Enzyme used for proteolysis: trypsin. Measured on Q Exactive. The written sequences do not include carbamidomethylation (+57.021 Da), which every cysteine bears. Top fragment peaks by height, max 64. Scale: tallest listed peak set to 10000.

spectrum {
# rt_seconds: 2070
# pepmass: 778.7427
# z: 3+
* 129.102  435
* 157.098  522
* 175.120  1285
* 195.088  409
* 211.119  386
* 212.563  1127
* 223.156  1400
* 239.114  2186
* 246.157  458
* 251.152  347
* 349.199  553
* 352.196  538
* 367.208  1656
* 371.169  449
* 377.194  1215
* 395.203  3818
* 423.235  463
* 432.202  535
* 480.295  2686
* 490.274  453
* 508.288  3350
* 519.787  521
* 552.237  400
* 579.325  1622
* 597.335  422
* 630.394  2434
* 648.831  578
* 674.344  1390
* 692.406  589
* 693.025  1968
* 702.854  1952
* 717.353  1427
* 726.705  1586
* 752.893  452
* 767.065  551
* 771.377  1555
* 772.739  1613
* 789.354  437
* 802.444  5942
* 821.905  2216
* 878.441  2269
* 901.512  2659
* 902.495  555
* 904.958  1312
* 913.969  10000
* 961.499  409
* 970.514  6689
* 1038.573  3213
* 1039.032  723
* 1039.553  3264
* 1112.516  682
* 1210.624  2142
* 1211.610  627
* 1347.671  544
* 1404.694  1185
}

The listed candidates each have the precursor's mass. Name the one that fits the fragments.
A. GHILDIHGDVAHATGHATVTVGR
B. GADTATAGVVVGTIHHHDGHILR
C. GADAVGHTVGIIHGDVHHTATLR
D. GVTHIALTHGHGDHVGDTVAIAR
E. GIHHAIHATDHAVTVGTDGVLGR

Choice D (GVTHIALTHGHGDHVGDTVAIAR). The b and y ions that match come to 2 for A, 1 for B, 1 for C, 25 for D and 1 for E.

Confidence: very high, 99%
Labelled peaks:
- 129.102: a2
- 157.098: b2
- 175.120: y1
- 195.088: internal HG
- 211.119: internal TH-28
- 223.156: internal HI-28
- 239.114: internal TH
- 246.157: y2
- 251.152: internal HI
- 352.196: internal THI
- 367.208: a4
- 377.194: b4-18
- 395.203: b4
- 423.235: internal THIA
- 480.295: a5
- 490.274: b5-18
- 508.288: b5
- 519.787: y10^2+
- 579.325: b6
- 630.394: y6
- 648.831: b13^2+
- 674.344: y13^2+
- 692.406: b7
- 693.025: y20^3+
- 702.854: y14^2+
- 717.353: b14^2+
- 726.705: y21^3+
- 771.377: y15^2+
- 772.739: precursor-18^3+
- 802.444: y8
- 821.905: y16^2+
- 878.441: y17^2+
- 901.512: y9
- 904.958: y18-18^2+
- 913.969: y18^2+
- 961.499: y19-18^2+
- 970.514: y19^2+
- 1038.573: y10
- 1039.032: y20^2+
- 1210.624: y12
- 1347.671: y13
- 1404.694: y14